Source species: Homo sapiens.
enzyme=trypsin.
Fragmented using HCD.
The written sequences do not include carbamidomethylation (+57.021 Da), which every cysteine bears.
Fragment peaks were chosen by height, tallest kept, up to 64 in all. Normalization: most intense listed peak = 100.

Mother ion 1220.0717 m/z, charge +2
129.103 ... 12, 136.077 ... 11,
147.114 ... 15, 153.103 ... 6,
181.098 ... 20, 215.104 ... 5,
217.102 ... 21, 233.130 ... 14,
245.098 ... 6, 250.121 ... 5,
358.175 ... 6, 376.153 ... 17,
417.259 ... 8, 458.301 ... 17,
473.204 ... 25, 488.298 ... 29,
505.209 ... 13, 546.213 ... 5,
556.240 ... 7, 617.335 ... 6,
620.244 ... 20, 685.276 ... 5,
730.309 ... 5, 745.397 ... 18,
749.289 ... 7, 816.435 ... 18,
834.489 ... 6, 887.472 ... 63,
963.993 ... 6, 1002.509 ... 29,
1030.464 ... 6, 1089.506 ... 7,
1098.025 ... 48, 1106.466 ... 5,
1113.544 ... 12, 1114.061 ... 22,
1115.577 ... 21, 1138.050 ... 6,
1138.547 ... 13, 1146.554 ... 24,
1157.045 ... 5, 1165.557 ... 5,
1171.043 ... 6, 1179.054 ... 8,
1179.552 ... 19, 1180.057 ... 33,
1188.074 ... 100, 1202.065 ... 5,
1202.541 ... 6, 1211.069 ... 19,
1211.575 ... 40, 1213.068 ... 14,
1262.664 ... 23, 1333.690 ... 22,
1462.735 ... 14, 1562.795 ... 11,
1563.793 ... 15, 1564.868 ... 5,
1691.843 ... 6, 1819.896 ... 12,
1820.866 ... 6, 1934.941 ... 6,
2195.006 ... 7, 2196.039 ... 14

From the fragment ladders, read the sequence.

The precursor at m/z 1220.0717 with charge 2+ has a neutral mass of 2438.129 Da.

Beginning at water plus a proton (19.018), read the y ions from the C-terminus:
y1 147.114: +128.096 = K
y3 417.259: +270.145 = a gap, perhaps N + R
y4 488.298: +71.039 = A
y5 617.335: +129.037 = E
y6 745.397: +128.062 = Q
y7 816.435: +71.038 = A
y8 887.472: +71.037 = A
y9 1002.509: +115.037 = D
y10 1115.577: +113.068 = L/I
y11 1262.664: +147.087 = F
y12 1333.690: +71.026 = A
y14 1562.795: +229.105 = a gap, perhaps Q + T
y16 1819.896: +257.101 = a gap, perhaps A + W, or C(+57.02) + P, or E + Q
y17 1934.941: +115.045 = D
Between the last y ion and the whole peptide (MH+): 504.20 = a gap that this step does not resolve

b ladder as read from the N-terminus, with a proton (1.007) as the base:
b2 245.098: +244.091 = a gap, perhaps M(+15.99) + P
b4 505.209: +260.111 = a gap, perhaps L/I + M(+15.99), or P + Y
b5 620.244: +115.035 = D
b6 749.289: +129.045 = E
b ion 1106.466: +357.177 = a gap that this step does not resolve

From b 749.289, y 1562.795 and the neutral mass: 128.06 = Q

So far the sequence reads <gap 244.091><gap 260.111>DEQ<gap 229.105>AFLDAAQEA<gap 270.145>K, with masses in place of the unread parts. L is written for L/I.

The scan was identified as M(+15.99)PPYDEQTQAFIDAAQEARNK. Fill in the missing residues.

M(+15.99)P weighs 244.088, for the gap of 244.091.
PY weighs 260.116, for the gap of 260.111.
TQ weighs 229.106, for the gap of 229.105.
RN weighs 270.144, for the gap of 270.145.
Its calculated mass is 2438.117 Da, and the precursor gives 2438.129.

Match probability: 0.99
Labelled peaks: 1188.07 -> precursor-CH4SO++, 887.47 -> y8, 1098.03 -> y19++, 1211.58 -> precursor-NH3++, 488.30 -> y4, 1002.51 -> y9, 473.20 -> internal-PPYD, 1146.55 -> y20++, 1262.66 -> y11, 1333.69 -> y12, 217.10 -> a2, 1115.58 -> y10, 620.24 -> b5, 181.10 -> b2-CH4SO, 1211.07 -> precursor-H2O++, 745.40 -> y6, 816.44 -> y7, 376.15 -> internal-PYD, 147.11 -> y1, 1563.79 -> y14 M+1, 1138.55 -> y20-NH3++ M+1, 505.21 -> b4, 1819.90 -> y16, 129.10 -> y1-H2O, 136.08 -> Imm-Y, 1562.80 -> y14, 417.26 -> y3, 1089.51 -> y19-NH3++, 2195.01 -> y19, 556.24 -> b5-CH4SO, 749.29 -> b6, 245.10 -> b2, 617.34 -> y5, 1934.94 -> y17, 358.18 -> internal-PPY, 1138.05 -> y20-NH3++, 730.31 -> internal-PPYDEQ, 1106.47 -> b9